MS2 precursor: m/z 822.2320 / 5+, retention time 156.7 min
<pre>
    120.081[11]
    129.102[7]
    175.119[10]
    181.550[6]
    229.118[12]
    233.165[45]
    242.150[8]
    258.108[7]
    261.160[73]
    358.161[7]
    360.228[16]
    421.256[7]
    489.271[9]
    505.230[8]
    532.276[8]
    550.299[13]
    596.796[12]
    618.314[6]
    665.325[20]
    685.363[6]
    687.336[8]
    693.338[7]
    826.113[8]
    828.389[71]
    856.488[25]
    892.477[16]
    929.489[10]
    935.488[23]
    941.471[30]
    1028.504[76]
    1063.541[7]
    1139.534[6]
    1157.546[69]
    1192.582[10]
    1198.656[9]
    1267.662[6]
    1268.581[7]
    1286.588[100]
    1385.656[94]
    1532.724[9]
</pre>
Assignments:
  175.119 y1 +R
  856.488 y8
  935.488 b7
  1063.541 b8 +Q
  532.276 b8++
  1192.582 b9 +E
  596.796 b9++
First choice: K[+56.0262]LHEEEIQELQAQIQEQHVQIDVDVSKPDLTAALR
Confidence: 0.35
Neutral mass: 4106.124 Da

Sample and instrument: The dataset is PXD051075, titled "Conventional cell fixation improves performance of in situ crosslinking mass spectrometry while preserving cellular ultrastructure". Species in the dataset: Escherichia coli and Homo sapiens. Sample conditions: strain: A549; material: cells; treatment: 4% formaldehyde fixation; dose: 1 mM labeling reagent; time: 30 min labeling; medium: Ham's F-12K with 10% FBS. Protease: trypsin. Data were collected with HCD fragmentation on Orbitrap Eclipse.